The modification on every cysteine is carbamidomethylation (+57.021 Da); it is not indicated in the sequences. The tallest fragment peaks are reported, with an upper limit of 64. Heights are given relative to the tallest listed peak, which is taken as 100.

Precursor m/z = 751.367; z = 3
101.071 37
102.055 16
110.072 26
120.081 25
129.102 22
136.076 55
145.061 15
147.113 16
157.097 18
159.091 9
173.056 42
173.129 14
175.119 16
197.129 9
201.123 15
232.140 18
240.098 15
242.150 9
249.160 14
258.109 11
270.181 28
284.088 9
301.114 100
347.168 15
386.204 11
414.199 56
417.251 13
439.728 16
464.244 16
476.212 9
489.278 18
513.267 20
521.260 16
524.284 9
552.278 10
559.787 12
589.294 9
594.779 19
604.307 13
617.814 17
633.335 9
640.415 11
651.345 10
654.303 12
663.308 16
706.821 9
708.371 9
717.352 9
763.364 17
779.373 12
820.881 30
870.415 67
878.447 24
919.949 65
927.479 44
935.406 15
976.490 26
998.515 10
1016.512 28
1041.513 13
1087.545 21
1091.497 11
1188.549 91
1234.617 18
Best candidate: (+43.01)-EQIVVDLSHPGVSEDDQVSR
Est. probability: 99%
Mods: carbamylation on the N-terminus; Molecular formula: C93H150N28O37; Monoisotopic mass: 2251.0717 Da; Backbone bonds with an ion: 14 of 19; Source protein: UDP-glucose 6-dehydrogenase (UGDH, O60701); Neutral mass: 2251.079 Da; Residues the ladder does not order: G11-V12, S13-D15, Q17-S19
Matched peaks: 101.071 is imm. Q, 102.055 is imm. E, 110.072 is imm. H, 129.102 is GV-CO internal, 145.061 is a1, 157.097 is GV internal, 173.056 is b1, 173.129 is LS-CO internal, 175.119 is y1, 201.123 is LS internal, 242.150 is QI internal, 284.088 is b2-NH3, 301.114 is b2, 386.204 is a3, 414.199 is b3, 489.278 is y4, 513.267 is b4, 594.779 is y11++, 604.307 is y5, 654.303 is y12-H2O++, 663.308 is y12++, 706.821 is y13++, 763.364 is y14++, 820.881 is y15++, 870.415 is y16++, 919.949 is y17++, 927.479 is b8, 935.406 is y8, 976.490 is y18++, 1091.497 is y10, 1188.549 is y11

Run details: Sample: Homo sapiens. The sample was digested using trypsin. The spectra were recorded with HCD fragmentation.